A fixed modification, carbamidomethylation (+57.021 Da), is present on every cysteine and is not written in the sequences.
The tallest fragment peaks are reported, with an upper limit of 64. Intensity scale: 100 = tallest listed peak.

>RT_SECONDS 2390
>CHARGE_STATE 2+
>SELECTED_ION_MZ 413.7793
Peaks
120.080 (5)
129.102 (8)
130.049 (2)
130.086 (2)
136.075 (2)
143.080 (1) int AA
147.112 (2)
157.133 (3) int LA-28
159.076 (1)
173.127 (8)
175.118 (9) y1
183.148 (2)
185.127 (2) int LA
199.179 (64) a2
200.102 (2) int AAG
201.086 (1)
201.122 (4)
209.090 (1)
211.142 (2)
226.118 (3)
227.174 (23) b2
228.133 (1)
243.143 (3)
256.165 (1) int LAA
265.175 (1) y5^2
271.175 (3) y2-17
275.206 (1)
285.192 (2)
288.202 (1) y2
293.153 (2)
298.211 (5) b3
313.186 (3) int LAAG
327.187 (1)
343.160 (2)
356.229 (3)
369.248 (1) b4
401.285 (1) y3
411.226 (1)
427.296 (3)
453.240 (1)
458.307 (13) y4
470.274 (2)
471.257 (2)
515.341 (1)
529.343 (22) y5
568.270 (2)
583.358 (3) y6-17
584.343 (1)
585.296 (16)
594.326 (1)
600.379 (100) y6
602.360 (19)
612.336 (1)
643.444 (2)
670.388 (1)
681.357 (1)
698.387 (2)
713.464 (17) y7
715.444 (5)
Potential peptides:
1. LLAAGLIR: 99%
Calculated mass: 825.5436 Da
Explained intensity: 69%
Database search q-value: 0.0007
Organism: Caenorhabditis elegans
Order not shown by the fragments: none

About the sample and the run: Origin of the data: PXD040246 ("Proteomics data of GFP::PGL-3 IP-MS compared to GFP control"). The sample was sourced from Caenorhabditis elegans. The sample: material: embryos; treatment: heat stress (26 °C); extract: GFP-Trap immunoprecipitation. The proteins were cleaved with trypsin. The spectra come from Orbitrap Exploris 480, and fragmentation was by HCD.